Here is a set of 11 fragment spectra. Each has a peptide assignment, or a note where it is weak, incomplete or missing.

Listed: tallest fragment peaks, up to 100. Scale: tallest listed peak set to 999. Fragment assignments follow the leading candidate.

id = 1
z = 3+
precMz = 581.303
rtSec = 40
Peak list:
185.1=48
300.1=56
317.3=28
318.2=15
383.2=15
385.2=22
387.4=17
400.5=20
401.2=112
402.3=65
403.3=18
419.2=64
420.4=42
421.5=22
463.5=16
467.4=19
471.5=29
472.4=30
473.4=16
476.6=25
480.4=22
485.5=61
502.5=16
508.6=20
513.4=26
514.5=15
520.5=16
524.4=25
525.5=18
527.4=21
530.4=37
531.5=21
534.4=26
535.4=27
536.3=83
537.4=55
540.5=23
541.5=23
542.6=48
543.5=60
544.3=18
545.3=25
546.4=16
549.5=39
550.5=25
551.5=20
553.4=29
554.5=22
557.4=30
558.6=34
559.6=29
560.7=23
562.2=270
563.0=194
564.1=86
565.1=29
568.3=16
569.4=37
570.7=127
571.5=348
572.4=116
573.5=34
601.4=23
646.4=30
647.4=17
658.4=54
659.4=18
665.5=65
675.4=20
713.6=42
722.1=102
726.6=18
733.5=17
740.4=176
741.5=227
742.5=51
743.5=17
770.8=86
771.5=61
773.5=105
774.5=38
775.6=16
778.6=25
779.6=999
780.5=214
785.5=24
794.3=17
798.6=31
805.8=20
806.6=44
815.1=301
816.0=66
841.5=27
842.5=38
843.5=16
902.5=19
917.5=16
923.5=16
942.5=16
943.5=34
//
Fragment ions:
317.3  y3
530.4  y5
658.4  y6
773.5  y7
722.1  y13^2+
779.6  y14^2+
815.1  y15^2+
185.1  b2
770.8  y14-H2O^2+ or y14-NH3^2+
659.4  y6 13C
774.5  y7 13C
Candidates:
1. IADLKGQNEDQNVGIK 0.99
Formula: C73H124N22O27 | Explained intensity: 30% | Measured neutral mass: 1740.887 Da | Stretches of unproven order: L4-E9, N12-V13, G14-K16

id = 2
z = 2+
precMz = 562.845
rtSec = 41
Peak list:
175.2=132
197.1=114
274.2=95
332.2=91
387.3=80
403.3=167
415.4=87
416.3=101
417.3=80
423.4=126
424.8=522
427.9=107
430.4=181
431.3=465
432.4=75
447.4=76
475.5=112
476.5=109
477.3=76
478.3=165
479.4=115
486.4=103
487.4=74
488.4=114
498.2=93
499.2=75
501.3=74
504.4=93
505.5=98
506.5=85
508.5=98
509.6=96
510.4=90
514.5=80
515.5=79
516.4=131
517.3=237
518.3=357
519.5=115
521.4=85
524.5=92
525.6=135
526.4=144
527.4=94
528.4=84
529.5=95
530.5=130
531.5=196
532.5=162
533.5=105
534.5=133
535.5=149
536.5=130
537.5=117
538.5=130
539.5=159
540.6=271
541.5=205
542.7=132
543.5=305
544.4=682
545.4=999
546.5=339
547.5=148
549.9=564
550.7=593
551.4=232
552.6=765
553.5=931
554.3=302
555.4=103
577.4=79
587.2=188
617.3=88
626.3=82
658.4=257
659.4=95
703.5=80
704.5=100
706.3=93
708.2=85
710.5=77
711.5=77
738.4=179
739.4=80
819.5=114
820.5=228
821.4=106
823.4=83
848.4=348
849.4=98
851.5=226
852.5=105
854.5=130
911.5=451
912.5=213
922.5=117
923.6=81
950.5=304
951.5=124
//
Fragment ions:
175.2  y1
274.2  y2
387.3  y3
486.4  y4
658.4  y6
854.5  y8
427.9  y8^2+
911.5  y9
738.4  b8
851.5  b9
950.5  b10
447.4  y9-H2O^2+
197.1  b2-NH3
710.5  a8
553.5  precursor-H2O^2+
659.4  y6 13C
852.5  b9 13C
912.5  y9 13C
951.5  b10 13C
Candidates:
1. GRGPVATVLVR 0.99
Formula: C49H89N17O13 | Explained intensity: 21% | Measured neutral mass: 1123.675 Da | Stretches of unproven order: G1-R2, P4-V5, A6-T7

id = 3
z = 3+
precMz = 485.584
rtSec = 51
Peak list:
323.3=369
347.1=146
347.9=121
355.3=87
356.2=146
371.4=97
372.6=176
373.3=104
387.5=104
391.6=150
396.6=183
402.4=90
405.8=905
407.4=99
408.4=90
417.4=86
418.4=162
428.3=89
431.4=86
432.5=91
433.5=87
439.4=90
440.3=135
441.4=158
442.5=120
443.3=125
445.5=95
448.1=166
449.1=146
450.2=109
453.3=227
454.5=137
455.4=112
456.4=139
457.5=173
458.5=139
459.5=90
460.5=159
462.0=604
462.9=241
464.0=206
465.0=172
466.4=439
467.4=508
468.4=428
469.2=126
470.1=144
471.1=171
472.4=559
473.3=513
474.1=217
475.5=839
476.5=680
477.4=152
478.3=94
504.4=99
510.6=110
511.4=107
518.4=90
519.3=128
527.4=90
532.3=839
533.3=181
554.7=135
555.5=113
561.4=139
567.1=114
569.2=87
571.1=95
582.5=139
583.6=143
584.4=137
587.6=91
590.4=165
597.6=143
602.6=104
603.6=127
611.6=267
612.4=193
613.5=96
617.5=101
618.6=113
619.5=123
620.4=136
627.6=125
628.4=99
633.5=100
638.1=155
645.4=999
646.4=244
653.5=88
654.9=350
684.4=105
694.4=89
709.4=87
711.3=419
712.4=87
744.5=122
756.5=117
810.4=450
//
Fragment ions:
532.3  y5
645.4  y6
323.3  y6^2+
744.5  y7
453.3  b4
711.3  b6
356.2  b6^2+
810.4  b7
405.8  b7^2+
519.3  b9^2+
590.4  b11^2+
654.9  b12^2+
533.3  y5 13C
646.4  y6 13C
712.4  b6 13C
Candidates:
1. THLTEEVINAAEK 0.99
Formula: C62H103N17O23 | Explained intensity: 28% | Measured neutral mass: 1453.730 Da | Stretches of unproven order: T1-T4

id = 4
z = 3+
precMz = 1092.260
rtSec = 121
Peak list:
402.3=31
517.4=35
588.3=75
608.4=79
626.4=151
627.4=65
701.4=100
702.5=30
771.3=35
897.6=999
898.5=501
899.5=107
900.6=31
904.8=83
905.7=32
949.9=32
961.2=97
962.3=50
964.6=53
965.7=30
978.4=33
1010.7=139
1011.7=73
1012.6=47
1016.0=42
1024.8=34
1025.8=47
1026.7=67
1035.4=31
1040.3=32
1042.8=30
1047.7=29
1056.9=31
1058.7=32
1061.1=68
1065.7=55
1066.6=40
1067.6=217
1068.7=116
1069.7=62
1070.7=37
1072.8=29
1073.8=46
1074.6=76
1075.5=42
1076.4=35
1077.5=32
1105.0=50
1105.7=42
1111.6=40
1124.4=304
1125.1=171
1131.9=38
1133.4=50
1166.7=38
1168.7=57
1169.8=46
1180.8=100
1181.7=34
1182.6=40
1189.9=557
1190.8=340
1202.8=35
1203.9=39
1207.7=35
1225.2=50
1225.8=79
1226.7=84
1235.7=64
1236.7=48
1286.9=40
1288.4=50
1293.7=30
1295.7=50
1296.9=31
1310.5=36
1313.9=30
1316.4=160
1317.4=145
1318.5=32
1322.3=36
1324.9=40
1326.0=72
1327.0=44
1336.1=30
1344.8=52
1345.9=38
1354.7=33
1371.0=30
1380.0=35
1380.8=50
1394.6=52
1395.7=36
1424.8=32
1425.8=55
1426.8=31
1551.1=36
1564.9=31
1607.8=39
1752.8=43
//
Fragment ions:
402.3  y4
517.4  y5
588.3  y6
701.4  y7
897.6  y9
1010.7  y10
1067.6  y11
1168.7  y12
1225.8  y13
1354.7  y14
626.4  b7
964.6  b10
1065.7  b11
1235.7  b13
904.8  b19^2+
961.2  b20^2+
1189.9  b25^2+
1316.4  y27-H2O^2+
608.4  b7-H2O
1047.7  b11-H2O
1124.4  b24-H2O^2+
1180.8  b25-H2O^2+
627.4  b7 13C
702.5  y7 13C
898.5  y9 13C
965.7  b10 13C
1011.7  y10 13C
1066.6  b11 13C
1068.7  y11 13C
1169.8  y12 13C
1236.7  b13 13C
Candidates:
1. IVTGVGVPQITAVSDAVEALEGTGIPVIADGGIR 0.90
Formula: C144H244N38O48 | Explained intensity: 56% | Measured neutral mass: 3273.758 Da | Stretches of unproven order: I1-V7, P8-I10, A12-V13, S14-A19, P26-V27, G31-R34

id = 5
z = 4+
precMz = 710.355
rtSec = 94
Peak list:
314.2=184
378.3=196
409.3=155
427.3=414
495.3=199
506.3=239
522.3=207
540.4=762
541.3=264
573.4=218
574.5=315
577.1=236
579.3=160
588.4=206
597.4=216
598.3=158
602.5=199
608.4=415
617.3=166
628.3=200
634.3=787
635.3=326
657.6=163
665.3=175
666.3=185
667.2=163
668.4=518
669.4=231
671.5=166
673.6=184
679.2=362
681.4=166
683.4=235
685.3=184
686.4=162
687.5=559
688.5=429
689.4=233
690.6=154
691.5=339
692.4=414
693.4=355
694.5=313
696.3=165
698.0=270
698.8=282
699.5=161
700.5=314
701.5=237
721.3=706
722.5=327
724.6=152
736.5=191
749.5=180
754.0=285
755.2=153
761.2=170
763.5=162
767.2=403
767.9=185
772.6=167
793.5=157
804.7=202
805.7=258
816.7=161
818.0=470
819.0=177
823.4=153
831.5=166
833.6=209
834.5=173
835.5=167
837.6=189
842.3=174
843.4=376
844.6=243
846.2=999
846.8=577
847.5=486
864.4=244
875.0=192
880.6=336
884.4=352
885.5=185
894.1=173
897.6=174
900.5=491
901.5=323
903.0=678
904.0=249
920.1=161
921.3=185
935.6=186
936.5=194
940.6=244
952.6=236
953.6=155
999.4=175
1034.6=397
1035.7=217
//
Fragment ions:
378.3  y3
506.3  y4
634.3  y6
721.3  y7
884.4  y8
999.4  y9
754.0  y13^2+
818.0  y14^2+
846.2  y15^2+
903.0  y16^2+
952.6  y17^2+
314.2  b3
427.3  b4
540.4  b5
597.4  b6
668.4  b7
935.6  b10
1034.6  b11
409.3  b4-H2O
522.3  b5-H2O
579.3  b6-H2O
541.3  b5 13C
635.3  y6 13C
669.4  b7 13C
722.5  y7 13C
885.5  y8 13C
1035.7  b11 13C
Candidates:
1. SILILGAGPIVIGQAC[+57.0215]EFDYSGAQAC[+57.0215]K 0.99
Formula: C125H200N32O39S2 | Explained intensity: 36% | Measured neutral mass: 2837.391 Da | Stretches of unproven order: S1-L3, G8-I10, A15-F18, G22-A23, A25-K27

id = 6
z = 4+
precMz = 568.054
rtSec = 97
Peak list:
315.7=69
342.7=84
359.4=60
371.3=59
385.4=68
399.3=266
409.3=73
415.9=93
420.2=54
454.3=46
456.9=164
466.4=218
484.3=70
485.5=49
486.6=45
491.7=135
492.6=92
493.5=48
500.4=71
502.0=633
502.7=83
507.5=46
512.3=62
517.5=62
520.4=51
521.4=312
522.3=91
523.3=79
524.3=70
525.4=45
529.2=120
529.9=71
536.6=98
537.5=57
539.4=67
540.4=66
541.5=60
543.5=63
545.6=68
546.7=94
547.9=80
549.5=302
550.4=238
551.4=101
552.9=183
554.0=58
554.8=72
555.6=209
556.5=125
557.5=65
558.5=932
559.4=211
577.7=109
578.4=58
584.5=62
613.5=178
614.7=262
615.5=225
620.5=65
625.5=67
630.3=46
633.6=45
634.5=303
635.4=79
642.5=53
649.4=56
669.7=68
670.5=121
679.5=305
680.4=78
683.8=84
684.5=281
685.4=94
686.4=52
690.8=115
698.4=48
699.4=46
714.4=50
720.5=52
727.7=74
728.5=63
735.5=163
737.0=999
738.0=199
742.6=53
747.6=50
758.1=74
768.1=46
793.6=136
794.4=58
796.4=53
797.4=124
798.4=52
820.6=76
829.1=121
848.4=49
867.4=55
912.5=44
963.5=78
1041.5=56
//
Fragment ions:
630.3  y5
415.9  y7^2+
502.0  y9^2+
558.5  y10^2+
679.5  y12^2+
737.0  y13^2+
793.6  y14^2+
829.1  y15^2+
371.3  b3
484.3  b4
613.5  b5
684.5  b6
342.7  b6^2+
797.4  b7
399.3  b7^2+
912.5  b8
456.9  b8^2+
1041.5  b9
521.4  b9^2+
634.5  b11^2+
549.5  y10-H2O^2+
466.4  b4-H2O or y8^2+
685.4  b6 13C
798.4  b7 13C
Candidates:
1. VRDIEALDELLATLSDDKPR 0.99
Formula: C97H165N27O35 | Explained intensity: 48% | Measured neutral mass: 2268.187 Da | Stretches of unproven order: V1-D3, A12-T13, L14-S15, D16-R20

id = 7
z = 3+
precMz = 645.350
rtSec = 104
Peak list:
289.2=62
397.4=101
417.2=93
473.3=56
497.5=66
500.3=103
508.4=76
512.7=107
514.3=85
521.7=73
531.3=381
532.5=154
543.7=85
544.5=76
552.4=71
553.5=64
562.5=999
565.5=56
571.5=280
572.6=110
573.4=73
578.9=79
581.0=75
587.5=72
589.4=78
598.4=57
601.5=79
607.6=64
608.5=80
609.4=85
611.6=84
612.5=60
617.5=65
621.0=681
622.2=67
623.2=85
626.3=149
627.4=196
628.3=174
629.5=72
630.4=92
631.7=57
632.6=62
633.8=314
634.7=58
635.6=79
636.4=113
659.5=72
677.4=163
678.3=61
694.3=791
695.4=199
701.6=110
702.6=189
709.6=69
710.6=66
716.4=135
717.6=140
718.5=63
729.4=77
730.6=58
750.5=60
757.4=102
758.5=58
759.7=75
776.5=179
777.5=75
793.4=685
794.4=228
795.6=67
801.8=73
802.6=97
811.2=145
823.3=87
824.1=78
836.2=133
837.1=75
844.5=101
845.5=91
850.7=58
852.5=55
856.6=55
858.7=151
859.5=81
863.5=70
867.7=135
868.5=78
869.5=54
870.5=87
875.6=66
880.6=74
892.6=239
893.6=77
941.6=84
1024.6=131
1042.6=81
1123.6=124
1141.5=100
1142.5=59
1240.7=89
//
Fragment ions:
289.2  y2
417.2  y3
531.3  y4
694.3  y5
793.4  y6
397.4  y6^2+
892.6  y7
497.5  y8^2+
589.4  y10^2+
811.2  y14^2+
867.7  y15^2+
500.3  b4
587.5  b5
757.4  b7
870.5  b8
941.6  b9
1042.6  b10
1141.5  b11
571.5  b11^2+
1240.7  b12
621.0  b12^2+
702.6  b13^2+
880.6  b16^2+
514.3  y4-NH3
677.4  y5-NH3
776.5  y6-NH3
626.3  b6-H2O
1024.6  b10-H2O
562.5  b11-H2O^2+
532.5  y4 13C
678.3  y5-NH3 13C
695.4  y5 13C
758.5  b7 13C
777.5  y6-NH3 13C
794.4  y6 13C
893.6  y7 13C
1142.5  b11 13C
Candidates:
1. LSLWSGLLATVVYNQNR 0.99
Formula: C88H140N24O25 | Explained intensity: 57% | Measured neutral mass: 1933.028 Da | Stretches of unproven order: L1-S2, G6-L7

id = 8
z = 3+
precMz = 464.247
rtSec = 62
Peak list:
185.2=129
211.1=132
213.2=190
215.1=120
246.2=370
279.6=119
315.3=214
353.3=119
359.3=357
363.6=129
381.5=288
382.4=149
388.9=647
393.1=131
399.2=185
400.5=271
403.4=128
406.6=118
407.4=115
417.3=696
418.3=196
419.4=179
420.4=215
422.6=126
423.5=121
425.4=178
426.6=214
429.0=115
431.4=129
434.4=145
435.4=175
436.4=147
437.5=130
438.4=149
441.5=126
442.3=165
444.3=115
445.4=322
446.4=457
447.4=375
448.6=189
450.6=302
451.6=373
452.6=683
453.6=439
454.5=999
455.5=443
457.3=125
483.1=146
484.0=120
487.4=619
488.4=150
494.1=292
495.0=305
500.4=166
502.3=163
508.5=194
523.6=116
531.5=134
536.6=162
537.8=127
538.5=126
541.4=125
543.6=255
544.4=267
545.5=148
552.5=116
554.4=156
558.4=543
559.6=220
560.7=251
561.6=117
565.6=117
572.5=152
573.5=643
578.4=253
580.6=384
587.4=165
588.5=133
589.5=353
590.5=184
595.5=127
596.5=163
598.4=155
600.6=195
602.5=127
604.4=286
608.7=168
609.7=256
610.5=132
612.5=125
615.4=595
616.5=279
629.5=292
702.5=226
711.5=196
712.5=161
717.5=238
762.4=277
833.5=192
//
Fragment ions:
246.2  y2
359.3  y3
487.4  y4
558.4  y5
629.5  y6
315.3  y6^2+
388.9  y7^2+
445.4  y8^2+
502.3  b5
615.4  b6
762.4  b7
833.5  b8
417.3  b8^2+
452.6  b9^2+
573.5  b11^2+
488.4  y4 13C
559.6  y5 13C
616.5  b6 13C
Candidates:
1. TAEEAIFAAQLAR 0.99
Formula: C61H99N17O20 | Explained intensity: 31% | Measured neutral mass: 1389.719 Da | Stretches of unproven order: T1-A5, A12-R13

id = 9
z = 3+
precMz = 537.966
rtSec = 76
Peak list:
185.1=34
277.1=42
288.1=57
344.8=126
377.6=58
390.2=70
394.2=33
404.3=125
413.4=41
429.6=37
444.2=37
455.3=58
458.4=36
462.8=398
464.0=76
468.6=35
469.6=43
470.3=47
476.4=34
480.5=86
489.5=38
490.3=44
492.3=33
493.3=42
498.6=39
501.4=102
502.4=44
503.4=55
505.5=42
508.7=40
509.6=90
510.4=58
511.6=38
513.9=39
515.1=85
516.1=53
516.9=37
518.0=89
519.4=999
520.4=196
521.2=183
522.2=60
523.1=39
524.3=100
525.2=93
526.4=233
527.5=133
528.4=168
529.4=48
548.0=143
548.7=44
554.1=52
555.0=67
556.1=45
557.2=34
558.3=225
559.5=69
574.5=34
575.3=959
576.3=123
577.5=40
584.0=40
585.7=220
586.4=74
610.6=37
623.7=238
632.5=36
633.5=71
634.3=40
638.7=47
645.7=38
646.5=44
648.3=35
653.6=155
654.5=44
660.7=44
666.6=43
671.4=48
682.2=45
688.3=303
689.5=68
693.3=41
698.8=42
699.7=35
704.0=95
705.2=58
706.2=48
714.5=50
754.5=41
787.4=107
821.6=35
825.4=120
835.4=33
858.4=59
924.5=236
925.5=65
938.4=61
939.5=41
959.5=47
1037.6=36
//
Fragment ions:
575.3  y5
688.3  y6
344.8  y6^2+
787.4  y7
858.4  y8
959.5  y9
480.5  y9^2+
185.1  b2
754.5  b7
825.4  b8
924.5  b9
462.8  b9^2+
1037.6  b10
519.4  b10^2+
404.3  b8-H2O^2+
576.3  y5 13C
689.5  y6 13C
925.5  b9 13C
Candidates:
1. LALNQITAVLPDESK 0.90
Formula: C71H122N18O24 | Explained intensity: 42% | Measured neutral mass: 1610.876 Da | Stretches of unproven order: L1-A2, L3-I6, P11-K15

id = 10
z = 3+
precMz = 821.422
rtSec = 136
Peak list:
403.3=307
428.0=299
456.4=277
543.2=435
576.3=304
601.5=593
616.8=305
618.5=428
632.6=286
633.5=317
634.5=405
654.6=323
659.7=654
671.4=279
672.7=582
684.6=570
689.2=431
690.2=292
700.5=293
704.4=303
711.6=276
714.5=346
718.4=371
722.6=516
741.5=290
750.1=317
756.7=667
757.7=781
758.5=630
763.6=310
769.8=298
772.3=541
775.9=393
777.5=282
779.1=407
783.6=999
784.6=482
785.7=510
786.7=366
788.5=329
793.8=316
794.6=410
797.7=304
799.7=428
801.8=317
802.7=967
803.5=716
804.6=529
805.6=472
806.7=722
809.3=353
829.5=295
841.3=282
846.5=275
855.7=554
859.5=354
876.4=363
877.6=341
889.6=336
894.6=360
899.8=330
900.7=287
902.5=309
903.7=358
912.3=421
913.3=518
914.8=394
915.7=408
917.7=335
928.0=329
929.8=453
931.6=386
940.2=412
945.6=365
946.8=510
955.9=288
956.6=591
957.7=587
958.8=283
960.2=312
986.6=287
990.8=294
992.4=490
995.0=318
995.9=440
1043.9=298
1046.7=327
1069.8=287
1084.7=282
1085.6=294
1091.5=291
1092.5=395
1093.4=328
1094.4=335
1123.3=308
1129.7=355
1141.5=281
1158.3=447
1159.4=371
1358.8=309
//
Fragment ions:
403.3  y3
618.5  y5
456.4  b5
684.6  b7
783.6  b8
616.8  b12^2+
946.8  y8 or b9
784.6  b8 13C
Candidates:
1. GALVDDIVYTIALTAIQSSQQQQ 0.50
2. SEIDVVEMFDQVIPAADKDIVK selected as M+1 0.10
The fragments do not clearly separate these candidates.
Measured neutral mass: 2461.244 Da

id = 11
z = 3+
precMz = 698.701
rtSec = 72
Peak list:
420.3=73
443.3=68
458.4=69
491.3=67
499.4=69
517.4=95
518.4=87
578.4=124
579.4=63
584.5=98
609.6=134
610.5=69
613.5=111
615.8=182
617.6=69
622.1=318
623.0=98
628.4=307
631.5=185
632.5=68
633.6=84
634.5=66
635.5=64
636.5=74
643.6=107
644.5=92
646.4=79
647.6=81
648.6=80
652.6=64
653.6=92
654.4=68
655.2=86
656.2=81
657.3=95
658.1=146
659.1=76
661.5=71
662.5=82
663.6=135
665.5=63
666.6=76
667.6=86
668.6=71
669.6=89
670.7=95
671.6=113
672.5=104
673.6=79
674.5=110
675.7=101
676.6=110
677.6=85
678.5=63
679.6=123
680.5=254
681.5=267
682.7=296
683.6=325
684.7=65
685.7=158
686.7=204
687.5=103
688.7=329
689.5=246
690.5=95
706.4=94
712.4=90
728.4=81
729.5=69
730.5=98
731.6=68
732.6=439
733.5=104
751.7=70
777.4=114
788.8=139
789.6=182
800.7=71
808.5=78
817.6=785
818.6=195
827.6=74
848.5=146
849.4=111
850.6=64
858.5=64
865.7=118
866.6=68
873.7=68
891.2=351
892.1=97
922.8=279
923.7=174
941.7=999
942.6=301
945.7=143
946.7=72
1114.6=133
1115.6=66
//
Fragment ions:
671.6  y5
728.4  y6
682.7  y12^2+
732.6  y13^2+
788.8  y14^2+
817.6  y15^2+
891.2  y16^2+
941.7  y17^2+
628.4  y17^3+
631.5  b6
730.5  b7
827.6  b8
633.6  b12^2+
443.3  b4-H2O
712.4  b14^2+ or b7-H2O
632.5  b6 13C
Candidates:
1. LVTFGIVPTHAETGYGYIR 0.99
Formula: C98H148N24O27 | Explained intensity: 30% | Measured neutral mass: 2093.081 Da | Stretches of unproven order: L1-V2, T9-E12, Y15-R19

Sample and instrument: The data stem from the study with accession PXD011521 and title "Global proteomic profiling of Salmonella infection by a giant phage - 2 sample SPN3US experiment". Cells pelleted and boiled in SDS buffer; SDS-PAGE with six gel slices per lane; TCEP reduction, iodoacetamide alkylation, trypsin digestion; label-free HPLC-ESI-MS/MS on an LTQ Orbitrap Velos Pro. Enzyme: trypsin. Run on LTQ Orbitrap Velos. Fragment m/z values are accurate only to about 0.5.